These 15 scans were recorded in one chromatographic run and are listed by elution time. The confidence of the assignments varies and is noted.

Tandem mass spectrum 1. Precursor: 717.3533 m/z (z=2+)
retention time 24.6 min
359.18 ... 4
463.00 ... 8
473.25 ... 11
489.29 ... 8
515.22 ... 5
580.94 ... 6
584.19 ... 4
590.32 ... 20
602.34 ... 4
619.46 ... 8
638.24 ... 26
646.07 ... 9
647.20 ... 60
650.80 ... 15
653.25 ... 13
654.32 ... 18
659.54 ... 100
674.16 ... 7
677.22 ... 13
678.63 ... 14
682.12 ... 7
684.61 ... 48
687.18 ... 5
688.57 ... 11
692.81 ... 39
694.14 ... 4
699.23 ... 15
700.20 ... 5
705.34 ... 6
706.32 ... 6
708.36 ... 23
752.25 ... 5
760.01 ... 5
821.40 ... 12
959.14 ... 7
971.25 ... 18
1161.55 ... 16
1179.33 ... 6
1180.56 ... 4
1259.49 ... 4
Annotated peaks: b1 = 359.18, y8-H3PO4²⁺ = 489.29, b2 = 515.22, b3-H3PO4 = 584.19, a3 = 654.32, b3 = 682.12, p-H2O²⁺ = 708.36, y7-H3PO4 = 821.40, b8-H3PO4 = 1161.55, b8 = 1259.49
Plausible peptides:
#1 [TMT6plex]-ERS[Phospho]STFLER, probability 60%
#2 [TMT6plex]-ERSS[Phospho]TFLER, probability 30%
#3 [TMT6plex]-ERSST[Phospho]FLER, probability 10%
Protein's organism: Mus musculus

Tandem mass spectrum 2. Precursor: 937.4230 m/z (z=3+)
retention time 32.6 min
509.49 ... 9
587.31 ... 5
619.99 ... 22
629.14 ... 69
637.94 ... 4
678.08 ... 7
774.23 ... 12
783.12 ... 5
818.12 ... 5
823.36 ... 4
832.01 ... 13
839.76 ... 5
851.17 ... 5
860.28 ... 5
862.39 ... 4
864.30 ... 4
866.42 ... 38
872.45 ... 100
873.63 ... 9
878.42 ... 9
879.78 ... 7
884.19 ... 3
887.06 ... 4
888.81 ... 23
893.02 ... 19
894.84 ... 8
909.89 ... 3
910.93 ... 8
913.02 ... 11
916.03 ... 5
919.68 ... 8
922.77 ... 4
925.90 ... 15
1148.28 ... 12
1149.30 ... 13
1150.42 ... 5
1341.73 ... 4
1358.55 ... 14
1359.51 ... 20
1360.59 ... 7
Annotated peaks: b7²⁺ = 509.49, b9-H3PO4²⁺ = 587.31, b5 = 774.23, b12-H3PO4²⁺ = 783.12, y22³⁺ = 818.12, b12²⁺ = 832.01, y8 = 851.17, y16-NH3²⁺ or y16-H2O²⁺ = 888.81, y11 = 1148.28, y13 = 1358.55
Plausible peptides:
#1 [TMT6plex]-EQGTESRS[Phospho]ST[Phospho]PLPTVSSSAENTR, probability 30%
#2 [TMT6plex]-EQGTESRSS[Phospho]T[Phospho]PLPTVSSSAENTR, probability 25%
#3 [TMT6plex]-EQGTES[Phospho]RSST[Phospho]PLPTVSSSAENTR, probability 20%

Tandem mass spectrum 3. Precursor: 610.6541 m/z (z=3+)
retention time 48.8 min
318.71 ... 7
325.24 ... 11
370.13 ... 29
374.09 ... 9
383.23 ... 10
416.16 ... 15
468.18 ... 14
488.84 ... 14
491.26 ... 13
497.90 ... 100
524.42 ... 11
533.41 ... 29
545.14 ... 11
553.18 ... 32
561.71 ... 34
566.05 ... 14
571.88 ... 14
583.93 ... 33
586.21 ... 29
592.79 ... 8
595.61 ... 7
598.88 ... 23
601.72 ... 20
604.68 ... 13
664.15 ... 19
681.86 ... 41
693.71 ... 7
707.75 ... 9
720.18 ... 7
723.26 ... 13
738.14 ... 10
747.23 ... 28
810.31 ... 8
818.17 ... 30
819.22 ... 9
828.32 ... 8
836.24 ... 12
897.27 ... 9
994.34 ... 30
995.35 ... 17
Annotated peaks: b2-H3PO4 = 370.13, y4 = 416.16, b2 = 468.18, y10²⁺ = 497.90, y11²⁺ = 533.41, b9-H2O²⁺ = 545.14, y5 = 553.18, y12²⁺ = 583.93, p-H2O³⁺ = 604.68, b4 = 664.15, y14²⁺ = 681.86, b12²⁺ = 707.75, y7 = 723.26, b5-H2O = 747.23, y8 = 810.31, b6-H2O = 818.17, b6-H2O+i = 819.22, b15²⁺ = 828.32, b6 = 836.24, y9 = 897.27, y10 = 994.34, y10+i = 995.35
Plausible peptides:
#1 [TMT6plex]-AS[Phospho]PVTAPSSGLHAAVR, probability 99%
Modified residues: a TMT 6/10/11-plex tag on the N-terminus and phosphorylation on S2; Protein's organism: Mus musculus

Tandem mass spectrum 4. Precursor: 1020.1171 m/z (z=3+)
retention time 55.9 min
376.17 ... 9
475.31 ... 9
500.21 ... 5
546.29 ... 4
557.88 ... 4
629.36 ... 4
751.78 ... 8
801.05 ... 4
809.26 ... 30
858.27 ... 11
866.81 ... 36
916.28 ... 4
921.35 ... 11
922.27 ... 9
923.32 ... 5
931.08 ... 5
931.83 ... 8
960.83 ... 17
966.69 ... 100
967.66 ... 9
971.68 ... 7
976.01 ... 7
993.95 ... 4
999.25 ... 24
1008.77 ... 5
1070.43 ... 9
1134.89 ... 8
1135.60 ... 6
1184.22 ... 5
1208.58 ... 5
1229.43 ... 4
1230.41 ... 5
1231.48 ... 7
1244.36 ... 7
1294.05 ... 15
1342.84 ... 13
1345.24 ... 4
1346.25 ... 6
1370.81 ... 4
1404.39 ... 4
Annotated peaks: y1 = 376.17, y2 = 475.31, b2 = 500.21, y3 = 546.29, b8-H3PO4²⁺ = 557.88, b11-H3PO4²⁺ = 751.78, b12-H3PO4²⁺ = 809.26, b12²⁺ = 858.27, b13-H3PO4²⁺ = 866.81, b14-H3PO4²⁺ = 931.08, b16-H3PO4²⁺ = 1070.43, b17-H3PO4²⁺ = 1134.89, y8 = 1229.43
Plausible peptides:
#1 [TMT6plex]-NRPGYVS[Phospho]EEEEDDEDYEM[Oxidation]AVK[TMT6plex], probability 98%
Modified residues: a TMT 6/10/11-plex tag on the N-terminus, phosphorylation on S7, oxidation on M18 and a TMT 6/10/11-plex tag on K21; Protein's organism: Mus musculus

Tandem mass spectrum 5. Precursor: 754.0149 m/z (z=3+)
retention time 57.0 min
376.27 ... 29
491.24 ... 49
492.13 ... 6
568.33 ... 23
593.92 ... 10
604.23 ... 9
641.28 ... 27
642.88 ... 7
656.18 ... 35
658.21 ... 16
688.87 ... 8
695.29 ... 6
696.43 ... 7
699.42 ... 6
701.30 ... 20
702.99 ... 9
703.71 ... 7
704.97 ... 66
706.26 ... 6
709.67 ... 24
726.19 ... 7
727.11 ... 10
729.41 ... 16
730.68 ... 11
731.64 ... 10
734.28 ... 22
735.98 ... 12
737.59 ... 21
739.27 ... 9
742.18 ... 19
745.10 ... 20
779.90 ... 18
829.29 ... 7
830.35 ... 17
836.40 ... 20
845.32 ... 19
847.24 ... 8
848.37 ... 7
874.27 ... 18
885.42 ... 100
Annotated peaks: y1 = 376.27, y2 = 491.24, y2+i = 492.13, b10-H3PO4²⁺ = 593.92, y3 = 604.23, b10²⁺ = 642.88, y9-H2O²⁺ = 656.18, b11-H3PO4²⁺ = 658.21, y4-NH3 = 701.30, b5 = 745.10, b13-H3PO4²⁺ = 779.90, y5-NH3 = 830.35, b14-H3PO4²⁺ = 836.40, y5 = 847.24, b6 = 874.27, b14²⁺ = 885.42
Plausible peptides:
#1 [TMT6plex]-DGETLEGS[Phospho]DAEENLDK[TMT6plex], probability 85%
Modified residues: a TMT 6/10/11-plex tag on the N-terminus, phosphorylation on S8 and a TMT 6/10/11-plex tag on K16; Protein's organism: Mus musculus

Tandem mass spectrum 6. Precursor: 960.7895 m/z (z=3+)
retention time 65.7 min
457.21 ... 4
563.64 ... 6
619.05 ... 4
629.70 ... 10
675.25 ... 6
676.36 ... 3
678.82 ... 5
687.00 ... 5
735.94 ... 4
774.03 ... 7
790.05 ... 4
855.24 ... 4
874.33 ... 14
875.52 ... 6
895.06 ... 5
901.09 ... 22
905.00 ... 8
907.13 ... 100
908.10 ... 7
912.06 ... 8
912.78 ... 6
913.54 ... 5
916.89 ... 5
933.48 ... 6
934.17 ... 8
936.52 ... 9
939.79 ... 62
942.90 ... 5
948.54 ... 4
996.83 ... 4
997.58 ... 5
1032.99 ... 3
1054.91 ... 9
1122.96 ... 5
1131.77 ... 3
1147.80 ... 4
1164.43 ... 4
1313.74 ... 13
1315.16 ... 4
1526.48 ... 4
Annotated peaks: b2 = 457.21, y11-H3PO4²⁺ = 629.70, y12-H3PO4²⁺ = 687.00, y12²⁺ = 735.94, b13-H2O²⁺ = 790.05, y7 = 874.33, b19²⁺ = 1131.77
Plausible peptides:
#1 [TMT6plex]-NLPSSM[Oxidation]FVSSDDASRS[Phospho]PASGEGK[TMT6plex], probability 75%
#2 [TMT6plex]-NLPSSM[Oxidation]FVSSDDAS[Phospho]RSPASGEGK[TMT6plex], probability 10%
Protein's organism: Mus musculus

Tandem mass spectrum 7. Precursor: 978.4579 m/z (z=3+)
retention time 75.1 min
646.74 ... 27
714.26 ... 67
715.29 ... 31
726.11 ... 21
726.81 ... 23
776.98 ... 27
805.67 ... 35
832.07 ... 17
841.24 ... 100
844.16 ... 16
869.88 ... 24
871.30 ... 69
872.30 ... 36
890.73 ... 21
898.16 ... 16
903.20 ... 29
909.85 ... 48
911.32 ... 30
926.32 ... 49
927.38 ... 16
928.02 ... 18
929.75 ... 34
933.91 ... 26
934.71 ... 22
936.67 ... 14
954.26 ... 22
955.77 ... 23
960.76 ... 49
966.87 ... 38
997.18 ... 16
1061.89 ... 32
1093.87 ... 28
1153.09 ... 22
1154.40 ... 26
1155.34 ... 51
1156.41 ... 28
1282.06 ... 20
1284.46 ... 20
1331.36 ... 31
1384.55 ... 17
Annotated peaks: b4 = 714.26, b4+i = 715.29, b11²⁺ = 776.98, b12²⁺ = 805.67, b13²⁺ or y16-H3PO4²⁺ = 841.24, b14²⁺ = 869.88, y7 = 871.30, y7+i = 872.30, y16²⁺ = 890.73, b6 = 926.32, b6+i = 927.38, y19²⁺ = 1061.89, b8 = 1154.40, y11-H3PO4 = 1155.34, y11-H3PO4+i = 1156.41, b23-H3PO4²⁺ = 1331.36, y14-H3PO4 = 1384.55
Plausible peptides:
#1 [Acetyl]-SNLK[TMT6plex]PDVEHC[Carbamidomethyl]TGAGTGS[Phospho]PLEEEVR, probability 85%
#2 [Acetyl]-SNLK[TMT6plex]PDVEHC[Carbamidomethyl]TGAGT[Phospho]GSPLEEEVR, probability 5%
Modified residues: acetylation on the N-terminus, a TMT 6/10/11-plex tag on K4, carbamidomethylation on C10 and phosphorylation on S17; Protein's organism: Mus musculus

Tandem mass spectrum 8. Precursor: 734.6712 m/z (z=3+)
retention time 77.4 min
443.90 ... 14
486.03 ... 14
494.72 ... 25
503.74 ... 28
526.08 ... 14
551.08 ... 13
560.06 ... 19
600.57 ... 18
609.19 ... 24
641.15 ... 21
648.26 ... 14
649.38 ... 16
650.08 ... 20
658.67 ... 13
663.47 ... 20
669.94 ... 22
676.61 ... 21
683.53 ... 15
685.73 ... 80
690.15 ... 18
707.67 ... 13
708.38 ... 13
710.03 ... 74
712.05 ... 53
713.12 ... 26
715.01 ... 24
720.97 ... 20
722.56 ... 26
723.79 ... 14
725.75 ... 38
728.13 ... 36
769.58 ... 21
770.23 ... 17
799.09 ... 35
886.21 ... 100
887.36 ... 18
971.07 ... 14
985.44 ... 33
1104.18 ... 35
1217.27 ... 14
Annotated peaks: y4 = 526.08, b9-H3PO4²⁺ = 560.06, b9²⁺ = 609.19, y5 = 641.15, b10²⁺ = 658.67, y12²⁺ = 663.47, y13²⁺ = 707.67, y6 = 728.13, y7 = 799.09, y8 = 886.21, y8+i = 887.36, y9 = 985.44, b8 = 1104.18, b9 = 1217.27
Plausible peptides:
#1 [TMT6plex]-SSS[Phospho]MSSIDLVSASDDVHR, probability 25%
#2 [TMT6plex]-SSSMS[Phospho]SIDLVSASDDVHR, probability 25%
#3 [TMT6plex]-SS[Phospho]SMSSIDLVSASDDVHR, probability 20%
#4 [TMT6plex]-S[Phospho]SSMSSIDLVSASDDVHR, probability 15%
Protein's organism: Mus musculus

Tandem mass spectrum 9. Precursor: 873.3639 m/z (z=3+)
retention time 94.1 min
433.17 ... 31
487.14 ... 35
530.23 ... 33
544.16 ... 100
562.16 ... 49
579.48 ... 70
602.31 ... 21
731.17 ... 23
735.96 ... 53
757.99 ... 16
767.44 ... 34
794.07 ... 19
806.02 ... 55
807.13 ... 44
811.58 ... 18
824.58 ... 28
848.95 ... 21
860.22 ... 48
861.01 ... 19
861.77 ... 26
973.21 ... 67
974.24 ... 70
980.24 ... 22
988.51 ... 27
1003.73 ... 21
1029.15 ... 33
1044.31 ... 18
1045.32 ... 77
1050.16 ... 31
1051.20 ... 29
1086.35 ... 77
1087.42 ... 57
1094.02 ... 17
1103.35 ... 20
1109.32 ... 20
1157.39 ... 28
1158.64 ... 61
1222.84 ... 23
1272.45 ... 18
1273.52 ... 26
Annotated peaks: y3 = 433.17, y4 = 562.16, b4 = 602.31, b5 or y11²⁺ = 731.17, b12-H3PO4²⁺ = 735.96, y12-NH3²⁺ or y12-H2O²⁺ = 757.99, y6 = 806.02, b6 = 860.22, b7 = 973.21, b16-H3PO4²⁺ = 980.24, b16²⁺ = 1029.15, b17-H3PO4²⁺ = 1044.31, y8 = 1050.16, b8 = 1086.35, b8+i = 1087.42, y18²⁺ or b18-H3PO4²⁺ = 1109.32, b9 = 1157.39, b19²⁺ = 1222.84, b10 = 1272.45
Plausible peptides:
#1 [TMT6plex]-GDSIEEILADS[Phospho]EDEDEEEER, probability 99%
Modified residues: a TMT 6/10/11-plex tag on the N-terminus and phosphorylation on S11; Protein's organism: Mus musculus

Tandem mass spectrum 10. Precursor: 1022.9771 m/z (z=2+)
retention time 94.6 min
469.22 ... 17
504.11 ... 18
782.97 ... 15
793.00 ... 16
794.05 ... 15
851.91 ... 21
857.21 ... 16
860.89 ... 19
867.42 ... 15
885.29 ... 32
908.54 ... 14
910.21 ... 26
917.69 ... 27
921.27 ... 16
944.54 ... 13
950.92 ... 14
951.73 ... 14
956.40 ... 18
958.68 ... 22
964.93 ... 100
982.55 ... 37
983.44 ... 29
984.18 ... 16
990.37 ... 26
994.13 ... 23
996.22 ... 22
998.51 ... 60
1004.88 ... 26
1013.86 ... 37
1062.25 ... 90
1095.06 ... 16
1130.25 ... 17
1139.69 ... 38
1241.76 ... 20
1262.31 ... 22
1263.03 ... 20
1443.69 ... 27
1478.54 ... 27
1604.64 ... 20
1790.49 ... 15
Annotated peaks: b3-H3PO4 = 469.22, y4 = 504.11, b5 = 782.97, y15²⁺ = 851.91, b7-H3PO4 = 885.29, b8-H3PO4 = 982.55, p-H2O²⁺ = 1013.86, y9 = 1062.25, y11 = 1262.31, b12-H3PO4 = 1443.69, y13 = 1478.54, y15-H3PO4 = 1604.64
Plausible peptides:
#1 [TMT6plex]-LGS[Phospho]SESLPC[Carbamidomethyl]TAEELSR, probability 80%
#2 [TMT6plex]-LGSS[Phospho]ESLPC[Carbamidomethyl]TAEELSR, probability 10%
Protein's organism: Mus musculus

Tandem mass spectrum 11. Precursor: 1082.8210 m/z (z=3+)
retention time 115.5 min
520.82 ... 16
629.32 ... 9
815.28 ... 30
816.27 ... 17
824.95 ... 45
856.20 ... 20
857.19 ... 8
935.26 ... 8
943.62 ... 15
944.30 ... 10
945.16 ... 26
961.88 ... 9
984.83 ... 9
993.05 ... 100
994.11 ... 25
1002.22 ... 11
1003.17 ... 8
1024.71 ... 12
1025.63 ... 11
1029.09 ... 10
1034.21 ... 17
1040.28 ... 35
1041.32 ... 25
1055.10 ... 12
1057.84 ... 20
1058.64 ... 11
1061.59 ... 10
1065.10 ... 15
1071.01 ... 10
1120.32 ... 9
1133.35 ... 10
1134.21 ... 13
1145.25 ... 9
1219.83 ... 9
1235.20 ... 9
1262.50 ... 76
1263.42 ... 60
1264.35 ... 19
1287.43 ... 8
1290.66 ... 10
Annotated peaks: y11²⁺ = 520.82, y9 = 856.20, y9+i = 857.19, y18²⁺ = 944.30, y19²⁺ = 993.05, b7 = 1002.22, b7+i = 1003.17, y11 = 1040.28, y11+i = 1041.32, b17-H3PO4²⁺ = 1055.10, y20²⁺ = 1057.84, b8 = 1133.35, b9 = 1262.50, b9+i = 1263.42
Plausible peptides:
#1 [TMT6plex]-TISIDENMEPS[Phospho]PTGDFYPSPNSPAAGSR, probability 75%
#2 [TMT6plex]-TISIDENMEPSPT[Phospho]GDFYPSPNSPAAGSR, probability 10%

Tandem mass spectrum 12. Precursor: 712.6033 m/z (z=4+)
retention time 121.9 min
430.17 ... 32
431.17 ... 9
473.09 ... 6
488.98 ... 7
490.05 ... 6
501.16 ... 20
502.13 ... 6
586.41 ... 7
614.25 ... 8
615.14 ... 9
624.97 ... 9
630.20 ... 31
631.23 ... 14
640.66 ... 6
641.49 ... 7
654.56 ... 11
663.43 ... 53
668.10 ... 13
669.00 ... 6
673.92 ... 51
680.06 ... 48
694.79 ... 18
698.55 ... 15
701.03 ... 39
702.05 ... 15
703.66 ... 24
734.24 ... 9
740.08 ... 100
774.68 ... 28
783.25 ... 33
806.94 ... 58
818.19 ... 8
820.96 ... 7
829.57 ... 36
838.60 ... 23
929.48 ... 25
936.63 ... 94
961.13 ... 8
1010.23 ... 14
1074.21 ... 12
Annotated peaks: y4 = 430.17, y5 = 501.16, y5+i = 502.13, y6 = 630.20, y6+i = 631.23, y13²⁺ = 673.92, y20³⁺ = 694.79, y15²⁺ = 774.68, b16²⁺ = 936.63, b17-H3PO4²⁺ = 961.13, b17²⁺ = 1010.23, b18²⁺ = 1074.21
Plausible peptides:
#1 [TMT6plex]-SNS[Phospho]APLIHGLSDSSPVFQAEAPSAR, probability 60%
#2 [TMT6plex]-S[Phospho]NSAPLIHGLSDSSPVFQAEAPSAR, probability 15%
#3 [TMT6plex]-SNSAPLIHGLSDSS[Phospho]PVFQAEAPSAR, probability 15%
#4 [TMT6plex]-SNSAPLIHGLS[Phospho]DSSPVFQAEAPSAR, probability 5%
Protein's organism: Mus musculus

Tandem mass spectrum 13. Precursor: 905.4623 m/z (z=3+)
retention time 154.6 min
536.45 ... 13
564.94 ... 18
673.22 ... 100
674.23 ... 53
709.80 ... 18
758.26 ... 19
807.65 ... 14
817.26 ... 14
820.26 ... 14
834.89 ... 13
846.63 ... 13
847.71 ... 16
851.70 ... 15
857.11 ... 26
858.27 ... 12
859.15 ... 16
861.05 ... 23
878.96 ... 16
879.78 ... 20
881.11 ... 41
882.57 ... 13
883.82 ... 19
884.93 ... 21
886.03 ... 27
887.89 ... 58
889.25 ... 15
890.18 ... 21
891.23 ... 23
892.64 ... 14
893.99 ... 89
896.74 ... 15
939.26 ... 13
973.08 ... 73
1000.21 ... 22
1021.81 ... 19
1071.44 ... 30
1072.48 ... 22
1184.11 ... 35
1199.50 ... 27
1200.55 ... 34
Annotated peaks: y6 = 673.22, y6+i = 674.23, y13²⁺ = 709.80, y14²⁺ = 758.26, y8 = 859.15, b16-H2O²⁺ = 883.82, b16²⁺ = 892.64, b8 = 1000.21, b19²⁺ = 1021.81, b9 = 1071.44, b9+i = 1072.48, y11 = 1184.11, b11 = 1199.50
Plausible peptides:
#1 [TMT6plex]-LSVSSLLAAGAPM[Oxidation]SSS[Phospho]ASVPNLSSR, probability 25%
#2 [TMT6plex]-LSVSSLLAAGAPM[Oxidation]S[Phospho]SSASVPNLSSR, probability 25%
#3 [TMT6plex]-LSVSSLLAAGAPM[Oxidation]SS[Phospho]SASVPNLSSR, probability 20%
#4 [TMT6plex]-LSVSSLLAAGAPM[Oxidation]SSSAS[Phospho]VPNLSSR, probability 20%
Protein's organism: Mus musculus

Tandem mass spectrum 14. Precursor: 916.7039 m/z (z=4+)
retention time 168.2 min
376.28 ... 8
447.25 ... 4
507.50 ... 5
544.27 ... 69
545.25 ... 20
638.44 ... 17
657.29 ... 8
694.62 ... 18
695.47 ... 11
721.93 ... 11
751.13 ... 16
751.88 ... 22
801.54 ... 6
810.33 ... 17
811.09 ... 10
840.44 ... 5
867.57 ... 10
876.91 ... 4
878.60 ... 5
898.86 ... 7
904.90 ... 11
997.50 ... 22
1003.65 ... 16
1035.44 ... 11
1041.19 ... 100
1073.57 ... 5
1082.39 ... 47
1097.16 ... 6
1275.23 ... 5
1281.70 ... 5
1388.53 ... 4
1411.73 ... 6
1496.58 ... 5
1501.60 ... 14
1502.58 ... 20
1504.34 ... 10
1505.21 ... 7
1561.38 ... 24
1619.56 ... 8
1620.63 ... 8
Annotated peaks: y1 = 376.28, y2 = 447.25, y3 = 544.27, y3+i = 545.25, b9²⁺ = 638.44, y4 = 657.29, y20³⁺ = 721.93, y15²⁺ = 840.44, b18-H2O²⁺ = 1041.19, y20²⁺ = 1082.39, b9 = 1275.23, b23²⁺ = 1281.70, b10 = 1388.53, b11 = 1501.60, b27²⁺ = 1504.34
Plausible peptides:
#1 [TMT6plex]-GGSPY[Phospho]NQFDIIPGDTLGGHTGPAGDSWLPAK[TMT6plex], probability 50%
#2 [TMT6plex]-GGS[Phospho]PYNQFDIIPGDTLGGHTGPAGDSWLPAK[TMT6plex], probability 40%
Protein's organism: Mus musculus

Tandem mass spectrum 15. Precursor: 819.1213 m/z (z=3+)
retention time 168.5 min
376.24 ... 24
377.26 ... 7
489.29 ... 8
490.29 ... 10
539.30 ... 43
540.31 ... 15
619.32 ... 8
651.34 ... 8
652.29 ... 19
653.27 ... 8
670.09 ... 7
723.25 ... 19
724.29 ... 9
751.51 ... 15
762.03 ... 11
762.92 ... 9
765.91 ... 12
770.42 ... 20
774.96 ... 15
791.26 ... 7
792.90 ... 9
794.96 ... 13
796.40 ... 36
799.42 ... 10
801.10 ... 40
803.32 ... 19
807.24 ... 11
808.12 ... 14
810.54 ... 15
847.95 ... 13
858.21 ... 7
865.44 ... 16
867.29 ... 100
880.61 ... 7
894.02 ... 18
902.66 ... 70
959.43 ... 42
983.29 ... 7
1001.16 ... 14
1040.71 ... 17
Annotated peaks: y1 = 376.24, y1+i = 377.26, y2 or b3 = 539.30, y3 = 652.29, y3+i = 653.27, y4 = 723.25, y4+i = 724.29, b5 = 751.51, b12²⁺ = 810.54, b6 = 865.44, b13²⁺ = 867.29, b14²⁺ = 902.66, y14²⁺ or b15²⁺ = 959.43, b16²⁺ = 1040.71
Plausible peptides:
#1 [TMT6plex]-VPIVINPNAY[Phospho]DNLAIYK[TMT6plex], probability 90%
Modified residues: a TMT 6/10/11-plex tag on the N-terminus, phosphorylation on Y10 and a TMT 6/10/11-plex tag on K17; Protein's organism: Mus musculus

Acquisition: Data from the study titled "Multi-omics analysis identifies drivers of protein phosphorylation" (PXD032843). The sample originates from Mus musculus. Sample details: strain: Collaborative Cross strains (mixed in multiplex); material: liver; treatment: fasted 6 hours; extract: Fe-NTA phosphopeptide enrichment; multiplexed samples: male and female mice of 58 Collaborative Cross strains plus pooled reference. Digestion was done with trypsin. Fragment ions were generated by CID. Fragment tolerance: 0.5 m/z.